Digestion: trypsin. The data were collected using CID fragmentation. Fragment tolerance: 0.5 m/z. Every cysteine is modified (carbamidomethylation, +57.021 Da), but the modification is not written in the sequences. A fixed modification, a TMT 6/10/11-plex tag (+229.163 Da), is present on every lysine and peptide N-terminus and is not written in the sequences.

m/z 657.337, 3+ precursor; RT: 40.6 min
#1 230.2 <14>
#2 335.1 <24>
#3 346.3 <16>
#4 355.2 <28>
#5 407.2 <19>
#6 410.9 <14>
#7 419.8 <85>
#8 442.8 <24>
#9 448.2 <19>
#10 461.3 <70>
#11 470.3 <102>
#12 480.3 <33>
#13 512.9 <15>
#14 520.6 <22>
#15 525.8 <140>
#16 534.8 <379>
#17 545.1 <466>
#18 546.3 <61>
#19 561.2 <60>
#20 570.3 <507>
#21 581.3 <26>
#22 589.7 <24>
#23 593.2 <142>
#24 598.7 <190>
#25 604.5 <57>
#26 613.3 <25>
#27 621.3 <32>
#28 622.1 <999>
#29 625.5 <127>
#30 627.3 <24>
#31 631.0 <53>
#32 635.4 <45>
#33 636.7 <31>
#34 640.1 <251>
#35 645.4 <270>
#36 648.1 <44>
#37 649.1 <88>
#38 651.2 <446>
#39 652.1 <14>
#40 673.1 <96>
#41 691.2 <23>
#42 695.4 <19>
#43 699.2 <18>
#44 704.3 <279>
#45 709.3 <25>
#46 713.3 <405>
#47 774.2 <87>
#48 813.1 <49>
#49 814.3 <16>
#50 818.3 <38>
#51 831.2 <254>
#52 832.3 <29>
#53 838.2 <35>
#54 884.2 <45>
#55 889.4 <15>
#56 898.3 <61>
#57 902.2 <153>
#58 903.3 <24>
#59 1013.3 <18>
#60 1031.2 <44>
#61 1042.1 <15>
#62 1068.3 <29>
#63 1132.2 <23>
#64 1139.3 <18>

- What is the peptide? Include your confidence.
  IHTQETEAGTQPLCR - 0.99

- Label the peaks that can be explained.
  355.2  b4++
419.8  b5++
470.3  b6++
480.3  b2+
525.8  b7-H2O++
534.8  b7++
545.1  y4+
546.3  y4+ iso1
561.2  b8-H2O++
570.3  b8++
581.3  b3+
589.7  b9-H2O++
598.7  b9++
622.1  y11-H2O++
631.0  y11++
640.1  b10-H2O++
649.1  b10++
651.2  p-H2O+++
673.1  y5+
691.2  b4-H2O+
704.3  b11-H2O++
709.3  b4+
713.3  b11++
774.2  y6+
818.3  b13++
831.2  y7+
832.3  y7+ iso1
838.2  b5+
898.3  b14++
902.2  y8+
903.3  y8+ iso1
1031.2  y9+
1068.3  b7+